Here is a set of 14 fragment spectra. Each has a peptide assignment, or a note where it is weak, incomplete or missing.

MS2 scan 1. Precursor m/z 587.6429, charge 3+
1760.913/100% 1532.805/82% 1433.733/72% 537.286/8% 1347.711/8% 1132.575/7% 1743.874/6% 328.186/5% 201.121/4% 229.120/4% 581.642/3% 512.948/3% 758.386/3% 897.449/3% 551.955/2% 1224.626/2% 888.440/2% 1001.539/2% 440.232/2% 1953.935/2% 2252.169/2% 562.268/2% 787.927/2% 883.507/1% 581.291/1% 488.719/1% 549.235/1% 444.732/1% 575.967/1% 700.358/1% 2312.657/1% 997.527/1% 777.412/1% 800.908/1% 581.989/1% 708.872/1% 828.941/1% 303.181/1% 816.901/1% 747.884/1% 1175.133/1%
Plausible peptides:
  DLVSK(+86.04)MLHVDPHQR	very likely
Theoretical neutral mass: 1759.9039 Da | Mass error: +1.7 ppm | Bonds covered: 8 of 13 | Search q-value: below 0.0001
Marked peaks: {"y(2)": 303.181, "y(3)": 440.232, "y(4)": 537.286, "y(7)": 888.440, "y(7)²⁺": 444.732, "y(8)": 1001.539, "y(9)": 1132.575, "y(11)": 1433.733, "y(12)": 1532.805, "b(2)": 229.120, "b(3)": 328.186, "b(10)": 1224.626, "y(12)-NH3²⁺": 758.386, "a(2)": 201.121, "precursor-H2O³⁺": 581.642, "precursor": 1760.913}

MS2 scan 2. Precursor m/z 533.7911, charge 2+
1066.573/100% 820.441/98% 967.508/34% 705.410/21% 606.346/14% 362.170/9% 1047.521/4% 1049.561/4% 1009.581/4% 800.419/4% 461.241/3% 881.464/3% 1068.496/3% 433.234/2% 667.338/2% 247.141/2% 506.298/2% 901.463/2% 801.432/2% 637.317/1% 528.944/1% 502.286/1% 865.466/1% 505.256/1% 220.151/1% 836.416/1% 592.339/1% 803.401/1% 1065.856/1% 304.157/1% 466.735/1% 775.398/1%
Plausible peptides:
  VFDVTK(+86.04)GSK	likely
  VFDVTKGSK(+86.04)	long shot
Protein: Membrane-associated progesterone receptor component 2 (Pgrmc2, Q80UU9) | Taxon: Mus musculus
Marked peaks (best match): {"y(5)": 606.346, "y(6)": 705.410, "y(7)": 820.441, "y(8)": 967.508, "b(2)": 247.141, "b(3)": 362.170, "b(4)": 461.241, "y(7)-NH3": 803.401, "precursor": 1066.573}

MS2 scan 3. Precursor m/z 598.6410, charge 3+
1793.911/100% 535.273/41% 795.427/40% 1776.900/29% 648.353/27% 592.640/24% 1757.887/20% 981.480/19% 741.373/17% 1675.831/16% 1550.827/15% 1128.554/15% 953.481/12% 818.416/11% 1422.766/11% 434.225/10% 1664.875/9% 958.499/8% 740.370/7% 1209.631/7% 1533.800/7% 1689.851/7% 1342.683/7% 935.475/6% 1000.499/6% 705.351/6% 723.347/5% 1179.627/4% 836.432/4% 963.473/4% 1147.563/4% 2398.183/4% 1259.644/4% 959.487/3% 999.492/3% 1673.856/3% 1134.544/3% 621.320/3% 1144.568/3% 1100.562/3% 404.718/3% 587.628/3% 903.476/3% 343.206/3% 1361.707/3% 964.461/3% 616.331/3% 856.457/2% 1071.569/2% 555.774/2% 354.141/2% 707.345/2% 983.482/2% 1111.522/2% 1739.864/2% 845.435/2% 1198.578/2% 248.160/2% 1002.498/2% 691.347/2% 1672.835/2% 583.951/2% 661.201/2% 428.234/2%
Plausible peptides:
  ENQK(+86.04)HIYFITGETK	very likely
Theoretical neutral mass: 1792.8996 Da | Mass error: +0.9 ppm | Bonds covered: 10 of 13 | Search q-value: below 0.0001 | Protein: Heat shock protein HSP 90-alpha (Hsp90aa1, P07901) | Taxon: Mus musculus
Marked peaks: {"y(2)": 248.160, "y(4)": 434.225, "y(5)": 535.273, "y(6)": 648.353, "y(7)": 795.427, "y(8)": 958.499, "y(9)": 1071.569, "y(11)": 1422.766, "y(12)": 1550.827, "y(13)": 1664.875, "b(5)": 723.347, "b(6)": 836.432, "b(7)": 999.492, "b(9)": 1259.644, "y(12)-NH3": 1533.800, "b(3)-H2O": 354.141, "b(6)-H2O": 818.416, "b(7)-H2O": 981.480, "b(8)-H2O": 1128.554, "b(9)-H2O²⁺": 621.320, "b(10)-H2O": 1342.683, "precursor-H2O³⁺": 592.640, "precursor": 1793.911}

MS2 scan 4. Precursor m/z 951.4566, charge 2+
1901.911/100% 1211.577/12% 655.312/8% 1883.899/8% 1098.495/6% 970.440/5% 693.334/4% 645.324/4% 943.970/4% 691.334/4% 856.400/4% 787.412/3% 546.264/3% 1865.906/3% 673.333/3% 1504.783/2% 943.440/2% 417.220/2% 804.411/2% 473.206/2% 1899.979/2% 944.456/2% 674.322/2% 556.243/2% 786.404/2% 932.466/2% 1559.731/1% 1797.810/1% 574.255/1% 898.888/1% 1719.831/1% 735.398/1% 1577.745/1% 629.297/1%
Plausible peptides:
  EK(+86.04)M(+15.99)TVLQNYFEQNR	very likely
Theoretical neutral mass: 1900.8989 Da | Mass error: -0.1 ppm | Bonds covered: 7 of 13 | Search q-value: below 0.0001 | Protein: V-type proton ATPase subunit G 1 (Atp6v1g1, Q9CR51) | Taxon: Mus musculus
Marked peaks: {"y(3)": 417.220, "y(4)": 546.264, "y(5)": 693.334, "y(6)": 856.400, "y(7)": 970.440, "y(8)": 1098.495, "y(9)": 1211.577, "b(5)": 691.334, "b(6)": 804.411, "b(7)": 932.466, "b(3)-H2O": 473.206, "b(4)-H2O": 574.255, "b(6)-H2O": 786.404, "precursor": 1901.911}

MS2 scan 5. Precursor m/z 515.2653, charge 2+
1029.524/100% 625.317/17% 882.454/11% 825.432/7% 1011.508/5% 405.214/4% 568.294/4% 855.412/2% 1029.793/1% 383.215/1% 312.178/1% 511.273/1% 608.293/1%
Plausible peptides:
  FGK(+72.02)GGQAHR	very likely
Theoretical neutral mass: 1028.5152 Da | Mass error: +0.8 ppm | Bonds covered: 8 of 8 | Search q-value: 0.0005 | Protein: Succinate dehydrogenase [ubiquinone] flavoprotein subunit, mitochondrial (Sdha, Q8K2B3) | Taxon: Mus musculus
Marked peaks: {"y(2)": 312.178, "y(3)": 383.215, "y(4)": 511.273, "y(5)": 568.294, "y(6)": 625.317, "y(7)": 825.432, "y(8)": 882.454, "b(3)": 405.214, "b(8)": 855.412, "y(6)-NH3": 608.293, "precursor": 1029.524}

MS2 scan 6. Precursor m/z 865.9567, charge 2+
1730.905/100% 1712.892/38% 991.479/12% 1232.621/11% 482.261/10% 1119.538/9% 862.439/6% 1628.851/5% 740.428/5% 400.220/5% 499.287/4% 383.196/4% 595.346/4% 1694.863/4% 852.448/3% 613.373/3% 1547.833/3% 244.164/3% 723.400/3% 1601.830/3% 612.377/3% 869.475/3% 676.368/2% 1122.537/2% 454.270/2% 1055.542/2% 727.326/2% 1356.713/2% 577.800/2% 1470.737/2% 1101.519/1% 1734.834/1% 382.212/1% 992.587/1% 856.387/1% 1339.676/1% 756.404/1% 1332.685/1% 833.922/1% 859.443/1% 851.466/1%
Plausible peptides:
  QGK(+86.04)VLQEGETVTMPK	likely
Marked peaks: {"y(2)": 244.164, "y(6)": 676.368, "y(8)": 862.439, "y(9)": 991.479, "y(10)": 1119.538, "y(11)": 1232.621, "b(3)": 400.220, "b(4)": 499.287, "b(5)": 612.377, "b(6)": 740.428, "b(7)": 869.475, "b(9)": 1055.542, "b(12)": 1356.713, "y(10)-H2O": 1101.519, "b(3)-H2O": 382.212, "b(3)-NH3": 383.196, "b(4)-NH3": 482.261, "b(5)-NH3": 595.346, "b(6)-NH3": 723.400, "b(7)-H2O": 851.466, "b(7)-NH3": 852.448, "b(12)-NH3": 1339.676, "b(13)-NH3": 1470.737, "precursor": 1730.905}

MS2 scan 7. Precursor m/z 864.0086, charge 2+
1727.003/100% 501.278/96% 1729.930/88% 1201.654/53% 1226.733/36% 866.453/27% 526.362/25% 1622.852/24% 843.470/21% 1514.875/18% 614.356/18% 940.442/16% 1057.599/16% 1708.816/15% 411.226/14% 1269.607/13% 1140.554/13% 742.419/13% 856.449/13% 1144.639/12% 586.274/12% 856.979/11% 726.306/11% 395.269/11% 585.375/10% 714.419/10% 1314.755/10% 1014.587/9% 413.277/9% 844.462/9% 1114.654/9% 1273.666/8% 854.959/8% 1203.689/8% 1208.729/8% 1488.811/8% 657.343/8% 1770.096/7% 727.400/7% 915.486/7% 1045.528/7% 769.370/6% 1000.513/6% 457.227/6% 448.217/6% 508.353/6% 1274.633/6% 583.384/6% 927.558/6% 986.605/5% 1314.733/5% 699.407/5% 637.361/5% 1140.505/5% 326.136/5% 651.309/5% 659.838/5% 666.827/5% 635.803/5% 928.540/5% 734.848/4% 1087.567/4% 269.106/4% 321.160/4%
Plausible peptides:
  LVSLIGSK(+86.04)TQIPTQR	very likely
Theoretical neutral mass: 1725.9989 Da | Mass error: +2.2 ppm | Bonds covered: 10 of 14 | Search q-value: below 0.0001 | Protein: Proteasome subunit alpha type-1 (Psma1, Q9R1P4) | Taxon: Mus musculus
Marked peaks: {"y(4)": 501.278, "y(5)": 614.356, "y(6)": 742.419, "y(7)": 843.470, "y(8)": 1057.599, "y(9)": 1144.639, "y(10)": 1201.654, "y(11)": 1314.733, "y(12)²⁺": 714.419, "y(13)": 1514.875, "b(4)": 413.277, "b(5)": 526.362, "b(6)": 583.384, "b(11)": 1226.733, "b(4)-H2O": 395.269, "b(5)-H2O": 508.353, "b(11)-H2O": 1208.729, "precursor": 1727.003}

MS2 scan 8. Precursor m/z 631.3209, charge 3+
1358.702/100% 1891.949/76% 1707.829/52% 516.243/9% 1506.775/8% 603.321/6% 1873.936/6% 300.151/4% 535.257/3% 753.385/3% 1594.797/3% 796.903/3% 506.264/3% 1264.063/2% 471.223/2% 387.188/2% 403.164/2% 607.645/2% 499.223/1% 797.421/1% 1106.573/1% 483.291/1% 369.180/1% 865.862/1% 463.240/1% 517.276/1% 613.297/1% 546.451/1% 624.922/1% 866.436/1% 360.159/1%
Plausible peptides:
  ALDSFPGPPK(+86.04)HWLFGH	toss-up
Marked peaks: {"y(11)": 1358.702, "y(12)²⁺": 753.385, "y(13)²⁺": 796.903, "y(14)": 1707.829, "y(15)³⁺": 607.645, "b(4)": 387.188, "b(4)-H2O": 369.180, "b(5)-H2O": 516.243, "b(6)-H2O": 613.297, "precursor": 1891.949}

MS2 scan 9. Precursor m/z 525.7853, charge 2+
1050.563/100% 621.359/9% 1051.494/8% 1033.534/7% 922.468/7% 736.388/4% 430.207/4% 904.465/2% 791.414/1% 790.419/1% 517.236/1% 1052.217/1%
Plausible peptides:
  KWDPYK(+86.04)K	likely
  KWDPYKK(+86.04)	long shot
Protein: Fibrinogen beta chain (Fgb, Q8K0E8) | Taxon: Mus musculus
Marked peaks (best match): {"y(4)": 621.359, "y(5)": 736.388, "y(6)": 922.468, "b(3)": 430.207, "b(6)": 904.465, "precursor": 1050.563}

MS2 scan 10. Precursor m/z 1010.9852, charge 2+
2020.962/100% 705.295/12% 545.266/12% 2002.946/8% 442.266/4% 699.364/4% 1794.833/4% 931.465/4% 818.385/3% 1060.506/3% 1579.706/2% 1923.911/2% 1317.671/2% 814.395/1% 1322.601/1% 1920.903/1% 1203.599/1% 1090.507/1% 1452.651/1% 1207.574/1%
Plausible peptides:
  NLK(+86.04)QEDFELLC(+57.02)PDGTR	very likely
Theoretical neutral mass: 2019.9572 Da | Mass error: -0.6 ppm | Bonds covered: 8 of 15 | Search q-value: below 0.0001
Marked peaks: {"y(5)": 545.266, "y(6)": 705.295, "y(7)": 818.385, "y(8)": 931.465, "y(9)": 1060.506, "y(10)": 1207.574, "y(11)": 1322.601, "y(13)": 1579.706, "b(3)": 442.266, "b(5)": 699.364, "b(6)": 814.395, "b(8)": 1090.507, "b(9)": 1203.599, "precursor": 2020.962}

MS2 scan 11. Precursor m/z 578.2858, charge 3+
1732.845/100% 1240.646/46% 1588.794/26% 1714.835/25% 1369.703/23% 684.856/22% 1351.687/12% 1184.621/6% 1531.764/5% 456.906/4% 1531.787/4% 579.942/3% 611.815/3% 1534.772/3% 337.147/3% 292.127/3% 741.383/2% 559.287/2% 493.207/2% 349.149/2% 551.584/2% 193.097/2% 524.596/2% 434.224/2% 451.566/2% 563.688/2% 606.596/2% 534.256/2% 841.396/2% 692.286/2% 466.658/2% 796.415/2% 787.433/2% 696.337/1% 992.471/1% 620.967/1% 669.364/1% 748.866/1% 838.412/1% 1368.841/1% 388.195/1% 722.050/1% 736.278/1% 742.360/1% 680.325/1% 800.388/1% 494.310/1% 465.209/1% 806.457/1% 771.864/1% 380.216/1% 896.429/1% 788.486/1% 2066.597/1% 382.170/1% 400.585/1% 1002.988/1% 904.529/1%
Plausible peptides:
  GSGYQGDK(+86.04)IMHAINR	toss-up
Marked peaks: {"y(6)": 741.383, "y(10)": 1240.646, "y(11)²⁺": 684.856, "y(12)": 1531.764, "y(13)": 1588.794, "y(14)²⁺": 838.412, "b(5)": 493.207, "b(9)": 992.471, "y(10)-H2O²⁺": 611.815, "y(11)-NH3": 1351.687, "a(5)": 465.209, "precursor": 1732.845, "internal GYQ": 349.149}

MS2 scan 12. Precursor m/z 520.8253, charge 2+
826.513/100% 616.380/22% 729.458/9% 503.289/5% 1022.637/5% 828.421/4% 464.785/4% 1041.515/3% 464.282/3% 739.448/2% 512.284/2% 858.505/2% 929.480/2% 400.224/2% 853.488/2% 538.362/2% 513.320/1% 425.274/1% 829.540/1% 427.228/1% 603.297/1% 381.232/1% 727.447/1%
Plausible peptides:
  LTPILK(+86.04)NR	very likely
Theoretical neutral mass: 1039.6390 Da | Mass error: -2.8 ppm | Bonds covered: 5 of 7 | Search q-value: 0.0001 | Protein: Splicing factor 3B subunit 1 (Sf3b1, Q99NB9) | Taxon: Mus musculus
Marked peaks: {"y(3)": 503.289, "y(4)": 616.380, "y(5)": 729.458, "y(6)": 826.513, "y(7)²⁺": 464.282, "b(4)": 425.274, "b(5)": 538.362}

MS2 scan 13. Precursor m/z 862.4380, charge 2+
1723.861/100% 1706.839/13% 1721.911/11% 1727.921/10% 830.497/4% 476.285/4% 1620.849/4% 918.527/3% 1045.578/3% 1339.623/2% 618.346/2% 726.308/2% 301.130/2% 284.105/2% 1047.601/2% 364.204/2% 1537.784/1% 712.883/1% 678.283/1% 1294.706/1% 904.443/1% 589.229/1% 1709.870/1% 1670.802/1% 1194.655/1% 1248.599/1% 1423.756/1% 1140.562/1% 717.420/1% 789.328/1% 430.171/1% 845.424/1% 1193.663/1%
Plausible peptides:
  WNETFQK(+86.04)EVLTSR	long shot
Marked peaks: {"y(4)": 476.285, "y(7)": 918.527, "y(9)": 1193.663, "y(10)": 1294.706, "y(11)": 1423.756, "y(12)": 1537.784, "b(2)": 301.130, "b(3)": 430.171, "b(5)": 678.283, "b(9)": 1248.599, "b(2)-NH3": 284.105, "b(6)-NH3": 789.328, "precursor": 1723.861}

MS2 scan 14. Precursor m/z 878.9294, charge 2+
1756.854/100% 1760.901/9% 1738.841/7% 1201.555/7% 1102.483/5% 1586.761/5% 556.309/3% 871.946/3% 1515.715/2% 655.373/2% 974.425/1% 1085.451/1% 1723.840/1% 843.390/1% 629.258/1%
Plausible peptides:
  VAASNIVQMK(+86.04)DDHDK	very likely
Theoretical neutral mass: 1755.8461 Da | Mass error: -1.1 ppm | Bonds covered: 7 of 14 | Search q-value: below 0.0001 | Protein: Proteasome subunit beta type-2 (Psmb2, Q9R1P3) | Taxon: Mus musculus
Marked peaks: {"y(5)": 629.258, "y(6)": 843.390, "y(7)": 974.425, "y(8)": 1102.483, "y(9)": 1201.555, "y(12)": 1515.715, "y(13)": 1586.761, "b(6)": 556.309, "b(7)": 655.373, "y(8)-NH3": 1085.451, "precursor": 1756.854}

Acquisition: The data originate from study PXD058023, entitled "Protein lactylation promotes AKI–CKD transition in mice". Taxon: Mus musculus. Enzyme used for proteolysis: trypsin. MS/MS acquired on timsTOF Pro. Processing: isotope clusters collapsed and converted to charge 1; other peaks left as measured.